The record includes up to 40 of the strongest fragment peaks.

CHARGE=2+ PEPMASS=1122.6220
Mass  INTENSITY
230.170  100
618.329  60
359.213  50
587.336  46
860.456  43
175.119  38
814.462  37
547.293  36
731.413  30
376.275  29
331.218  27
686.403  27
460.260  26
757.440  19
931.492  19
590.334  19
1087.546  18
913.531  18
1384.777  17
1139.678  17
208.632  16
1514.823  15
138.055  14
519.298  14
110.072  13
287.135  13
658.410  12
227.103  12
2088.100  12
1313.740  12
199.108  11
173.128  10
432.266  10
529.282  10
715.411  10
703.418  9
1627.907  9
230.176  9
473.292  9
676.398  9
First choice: (tmt)-ETSALEASSPLLTGQILER
Conf.: 99%
Competing matches: n/a
Mods: a TMT 6/10/11-plex tag on the N-terminus; Chemical formula: C94[13C]4H167N24[15N]O34; Calculated monoisotopic mass: 2243.2212 Da; Intensity explained: 64%; Backbone bonds with an ion: 10 of 18; Protein: Conserved oligomeric Golgi complex subunit 2 (COG2, Q14746); Position in protein: 154-172; Species: Homo sapiens; Measured neutral mass: 2243.229 Da; Residues whose order the peaks leave open: P10-T13, G14-E18
Annotation:
  175.12 y1
  230.17 intact tag
  287.14 y2-NH3
  331.22 a1
  359.21 b1
  432.27 a2
  460.26 b2
  519.30 a3
  529.28 b3-H2O
  547.29 b3
  590.33 a4
  618.33 b4
  703.42 a5
  715.41 y6
  731.41 b5
  860.46 b6
  931.49 b7
  1087.55 b9-H2O
  1139.68 y10
  1313.74 y12
  1384.78 y13

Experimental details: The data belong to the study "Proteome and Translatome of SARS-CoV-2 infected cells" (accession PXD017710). Sample species: Homo sapiens. Experimental condition: run type: fraction series; material: cells; fraction: 3. The enzyme used for digestion was trypsin. The fragmentation method was HCD, and the measurements were made on Q Exactive HF.